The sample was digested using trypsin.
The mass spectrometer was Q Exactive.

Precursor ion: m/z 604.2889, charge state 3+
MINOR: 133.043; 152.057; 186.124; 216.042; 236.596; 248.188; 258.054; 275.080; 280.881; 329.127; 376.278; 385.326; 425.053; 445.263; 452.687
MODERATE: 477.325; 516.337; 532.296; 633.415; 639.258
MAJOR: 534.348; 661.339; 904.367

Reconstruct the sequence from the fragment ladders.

The neutral mass of the precursor (m/z 604.2889, 3+) is 1809.845 Da.

y ions: C-terminus first, starting mass water plus a proton (19.018):
y1 376.278: +357.260 = K(+229.16)
y2 477.325: +101.047 = T
y3 534.348: +57.023 = G
y4 633.415: +99.067 = V
What remains between the final y ion and the whole peptide (MH+)? 1177.44 = an unresolved gap

Stepping through the b ions from the N-terminus, beginning from a proton (1.007):
b2 445.263: +444.256 = a gap (could be N + T, or Q + S, after taking off the terminal +229.16, in either order)
b3 532.296: +87.033 = S
b4 661.339: +129.043 = E
b5 904.367: +243.028 = Y(+79.97)

From b 904.367, y 633.415 and the neutral mass: 274.08 = a gap (could be C(+57.02) + N, in either order)

Together the steps give [444.256]SEY[Phospho][274.08]VGTK[TMT6plex], with each open stretch written as its mass.

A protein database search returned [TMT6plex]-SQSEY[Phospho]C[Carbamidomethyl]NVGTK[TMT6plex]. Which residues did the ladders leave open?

The gap of 444.256 is [TMT6plex]-SQ, calculated 444.254.
The gap of 274.08 is C[Carbamidomethyl]N, calculated 274.074.
Whole peptide: calculated 1809.837 Da, measured 1809.845.

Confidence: almost certain
Peak assignments: 534.35 -> y3; 904.37 -> b5; 661.34 -> b4; 633.42 -> y4; 532.30 -> b3; 516.34 -> y3-H2O; 477.33 -> y2; 216.04 -> imm. Y(ph); 376.28 -> y1; 445.26 -> b2; 275.08 -> int(C[Carbamidomethyl]N); 133.04 -> imm. C(cam)